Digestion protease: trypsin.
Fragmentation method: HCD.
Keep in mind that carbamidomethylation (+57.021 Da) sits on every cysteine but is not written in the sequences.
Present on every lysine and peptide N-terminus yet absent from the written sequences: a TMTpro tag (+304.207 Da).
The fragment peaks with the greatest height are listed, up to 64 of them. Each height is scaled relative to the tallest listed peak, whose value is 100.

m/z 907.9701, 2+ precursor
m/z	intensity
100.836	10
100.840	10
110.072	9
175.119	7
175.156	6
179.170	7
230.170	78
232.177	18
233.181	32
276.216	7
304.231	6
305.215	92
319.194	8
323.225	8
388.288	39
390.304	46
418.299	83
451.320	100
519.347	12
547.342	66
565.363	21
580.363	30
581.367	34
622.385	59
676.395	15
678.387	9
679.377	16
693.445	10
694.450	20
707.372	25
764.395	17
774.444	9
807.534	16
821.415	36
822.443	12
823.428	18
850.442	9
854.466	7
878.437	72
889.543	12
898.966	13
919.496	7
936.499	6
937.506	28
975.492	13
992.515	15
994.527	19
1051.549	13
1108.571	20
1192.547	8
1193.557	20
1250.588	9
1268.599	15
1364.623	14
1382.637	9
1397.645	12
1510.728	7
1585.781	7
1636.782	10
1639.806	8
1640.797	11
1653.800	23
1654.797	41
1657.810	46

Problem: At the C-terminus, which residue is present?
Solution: K (lysine).

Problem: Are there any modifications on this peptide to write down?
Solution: Yes. To report: dioxidation on W8.

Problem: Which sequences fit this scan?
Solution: LECGGGPW(diox)GNK
Estimated confidence: probable

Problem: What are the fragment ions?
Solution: y(1) at 451.32, y(2) at 565.36, y(3) at 622.39, y(5) at 937.51, y(6) at 994.53, y(7) at 1051.55, y(8) at 1108.57, y(9) at 1268.60, y(10) at 1397.65, b(1) at 418.30, b(2) at 547.34, b(3) at 707.37, b(4) at 764.40, b(5) at 821.42, b(6) at 878.44, b(7) at 975.49, b(8) at 1193.56, b(9) at 1250.59, b(10) at 1364.62, y(4)-H2O at 822.44, y(4)-NH3 at 823.43, a(1) at 390.30, a(2) at 519.35, a(3) at 679.38, a(6) at 850.44, p-H2O^2 at 898.97, intact tag at 305.22

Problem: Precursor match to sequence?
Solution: Taking 907.9712 as the calculated m/z, the error equals -1.2 ppm.

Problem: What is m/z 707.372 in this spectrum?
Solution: m/z 707.372, ion b(3), the first 3 residues (LEC), charge 1+.